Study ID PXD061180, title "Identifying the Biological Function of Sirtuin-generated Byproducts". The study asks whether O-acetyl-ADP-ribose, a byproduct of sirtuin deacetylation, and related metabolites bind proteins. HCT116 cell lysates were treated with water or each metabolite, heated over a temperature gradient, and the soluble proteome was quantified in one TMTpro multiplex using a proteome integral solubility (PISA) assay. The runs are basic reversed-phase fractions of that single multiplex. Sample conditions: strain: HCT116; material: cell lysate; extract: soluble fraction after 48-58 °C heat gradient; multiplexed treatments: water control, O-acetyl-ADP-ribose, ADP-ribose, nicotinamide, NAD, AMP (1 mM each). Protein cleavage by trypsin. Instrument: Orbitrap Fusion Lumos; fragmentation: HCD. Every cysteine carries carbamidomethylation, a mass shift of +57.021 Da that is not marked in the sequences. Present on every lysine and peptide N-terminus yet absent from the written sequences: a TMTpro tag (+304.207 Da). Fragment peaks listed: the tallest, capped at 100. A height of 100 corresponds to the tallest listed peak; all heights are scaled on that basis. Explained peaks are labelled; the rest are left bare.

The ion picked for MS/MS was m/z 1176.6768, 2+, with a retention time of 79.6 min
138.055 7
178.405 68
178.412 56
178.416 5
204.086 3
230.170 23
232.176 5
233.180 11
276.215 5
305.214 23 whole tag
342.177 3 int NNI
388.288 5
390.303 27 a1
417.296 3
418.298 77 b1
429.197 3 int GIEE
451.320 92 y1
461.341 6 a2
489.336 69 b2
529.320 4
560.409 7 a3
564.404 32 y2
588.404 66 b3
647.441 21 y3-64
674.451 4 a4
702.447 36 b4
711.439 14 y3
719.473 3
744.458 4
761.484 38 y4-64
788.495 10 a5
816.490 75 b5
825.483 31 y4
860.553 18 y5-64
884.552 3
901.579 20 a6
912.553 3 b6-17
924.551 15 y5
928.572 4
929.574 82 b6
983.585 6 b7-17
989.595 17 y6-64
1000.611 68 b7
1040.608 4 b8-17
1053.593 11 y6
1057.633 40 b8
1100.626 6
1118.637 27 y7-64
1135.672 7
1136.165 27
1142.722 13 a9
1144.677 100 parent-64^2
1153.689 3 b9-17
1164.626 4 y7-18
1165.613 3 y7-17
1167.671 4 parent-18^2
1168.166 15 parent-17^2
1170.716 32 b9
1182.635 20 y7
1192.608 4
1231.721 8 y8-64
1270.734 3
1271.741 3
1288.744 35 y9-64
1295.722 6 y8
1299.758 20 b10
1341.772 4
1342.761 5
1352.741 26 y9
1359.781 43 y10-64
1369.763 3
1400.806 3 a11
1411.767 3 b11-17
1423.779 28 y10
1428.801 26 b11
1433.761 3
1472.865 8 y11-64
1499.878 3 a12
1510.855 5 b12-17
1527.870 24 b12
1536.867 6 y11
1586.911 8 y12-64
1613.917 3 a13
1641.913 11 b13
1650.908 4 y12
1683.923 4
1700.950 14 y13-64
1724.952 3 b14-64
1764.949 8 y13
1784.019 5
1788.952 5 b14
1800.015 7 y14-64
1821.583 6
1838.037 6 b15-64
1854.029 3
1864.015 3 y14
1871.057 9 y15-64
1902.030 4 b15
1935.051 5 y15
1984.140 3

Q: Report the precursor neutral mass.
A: The calculation (m/z − 1.00728) × 2 returns 2351.339 Da.

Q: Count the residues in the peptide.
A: It contains 16 residues.

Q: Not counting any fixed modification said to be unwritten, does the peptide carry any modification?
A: Yes, the peptide has oxidation on M14.

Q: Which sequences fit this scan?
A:
- LAVNNIAGIEEVNM[+15.9949]IK - very strong, 99%